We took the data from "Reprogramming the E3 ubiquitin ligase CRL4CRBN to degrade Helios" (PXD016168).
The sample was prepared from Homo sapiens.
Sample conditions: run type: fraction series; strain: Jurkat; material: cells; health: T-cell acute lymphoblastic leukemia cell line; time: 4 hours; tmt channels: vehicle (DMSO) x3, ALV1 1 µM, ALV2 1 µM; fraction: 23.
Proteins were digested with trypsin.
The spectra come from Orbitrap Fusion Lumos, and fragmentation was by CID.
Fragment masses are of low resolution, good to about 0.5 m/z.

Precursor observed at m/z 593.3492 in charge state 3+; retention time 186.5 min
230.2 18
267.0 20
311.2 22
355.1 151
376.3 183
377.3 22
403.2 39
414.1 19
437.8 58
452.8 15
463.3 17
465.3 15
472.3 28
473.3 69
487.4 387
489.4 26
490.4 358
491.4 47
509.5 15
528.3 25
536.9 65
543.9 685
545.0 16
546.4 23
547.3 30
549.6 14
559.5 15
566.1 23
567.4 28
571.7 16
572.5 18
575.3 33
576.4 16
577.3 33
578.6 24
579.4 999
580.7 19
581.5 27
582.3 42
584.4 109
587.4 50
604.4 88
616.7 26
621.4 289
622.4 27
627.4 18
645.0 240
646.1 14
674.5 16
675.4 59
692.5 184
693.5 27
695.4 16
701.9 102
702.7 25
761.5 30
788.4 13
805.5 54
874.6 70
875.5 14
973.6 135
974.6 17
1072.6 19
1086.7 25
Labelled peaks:
376.3 y1 +K(+229.16)
490.4 y2 +N
621.4 y3 +M
311.2 y3 2+
692.5 y4 +A
805.5 y5 +I
403.2 y5 2+
566.1 y8 2+ +LLV
761.5 b5
874.6 b6 +L
437.8 b6 2+
973.6 b7 +V
487.4 b7 2+
1086.7 b8 +I
543.9 b8 2+
579.4 b9 2+ +A
645.0 b10 2+ +M
701.9 b11 2+ +N
472.3 y2-H2O
473.3 y2-NH3
604.4 y3-NH3
675.4 y4-NH3
377.3 y1 isotope
491.4 y2 isotope
622.4 y3 isotope
693.5 y4 isotope
875.5 b6 isotope
974.6 b7 isotope
Best match: (+229.16)-VM(+15.99)DGLLVIAMNK(+229.16) [99%]
Mods: a TMT 6/10/11-plex tag on the N-terminus, oxidation on M2 and a TMT 6/10/11-plex tag on K12; Molecular formula: C73[13C]8H142N16[15N]2O21S2; Precursor error: +0.6 ppm; Bond coverage: 8 of 11; Source protein: Exosome complex component RRP45 (EXOSC9, Q06265); Protein positions: 216-227; Species: Homo sapiens